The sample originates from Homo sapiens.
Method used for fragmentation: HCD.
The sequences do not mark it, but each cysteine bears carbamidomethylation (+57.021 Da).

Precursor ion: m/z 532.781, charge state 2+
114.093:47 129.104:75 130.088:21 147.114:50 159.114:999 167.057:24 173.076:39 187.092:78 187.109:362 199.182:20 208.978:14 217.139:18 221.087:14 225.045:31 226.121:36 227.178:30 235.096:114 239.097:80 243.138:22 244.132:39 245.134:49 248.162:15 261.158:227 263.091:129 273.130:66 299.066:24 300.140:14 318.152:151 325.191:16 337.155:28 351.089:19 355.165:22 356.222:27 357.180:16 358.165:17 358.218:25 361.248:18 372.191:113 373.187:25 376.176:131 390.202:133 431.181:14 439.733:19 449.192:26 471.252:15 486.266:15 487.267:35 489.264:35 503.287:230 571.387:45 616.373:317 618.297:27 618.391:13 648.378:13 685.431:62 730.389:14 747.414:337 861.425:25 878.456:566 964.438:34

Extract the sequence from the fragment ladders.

With a charge of 2+, the precursor at m/z 532.781 amounts to 1063.547 Da as a neutral molecule.

In the y series, reading runs from the C-terminus and begins at water plus a proton (19.018):
y1 147.114: +128.096 = K
y2 261.158: +114.044 = N
y3 390.202: +129.044 = E
y4 503.287: +113.085 = L/I
y5 616.373: +113.086 = L/I
y6 747.414: +131.041 = M
y7 878.456: +131.042 = M
Taking the last y ion from MH+ leaves 186.10 = a gap that could be W, or S + V

b ladder from the N-terminus, baseline proton = 1.007:
b2 187.109: +186.102 = a gap that could be S + V
b3 318.152: +131.043 = M
b4 449.192: +131.040 = M

Result: <186.102>MMLLENK, incomplete where a mass is shown. L stands for leucine or isoleucine, which have the same mass.

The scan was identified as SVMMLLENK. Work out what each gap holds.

Gap 186.102 -> SV (186.100)
Total: 1063.541 Da calculated, 1063.547 Da from the precursor.

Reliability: 99%
Ions assigned: y1-H2O = 129.104; y1-NH3 = 130.088; y1 = 147.114; a2 = 159.114; b2 = 187.109; int. LL-CO = 199.182; int. ML-CO = 217.139; int. LL = 227.178; int. MM-CO = 235.096; int. LE = 243.138; y2-NH3 = 244.132; int. ML = 245.134; y2 = 261.158; int. MM = 263.091; b3-H2O = 300.140; b3 = 318.152; int. LLE = 356.222; int. LEN = 357.180; int. MLL = 358.218; y3-H2O = 372.191; int. MML = 376.176; y3 = 390.202; b4-H2O = 431.181; y7^2+ = 439.733; b4 = 449.192; int. MLLE = 487.267; y8^2+ = 489.264; y4 = 503.287; y5 = 616.373; y6-NH3 = 730.389; y6 = 747.414; y7-NH3 = 861.425; y7 = 878.456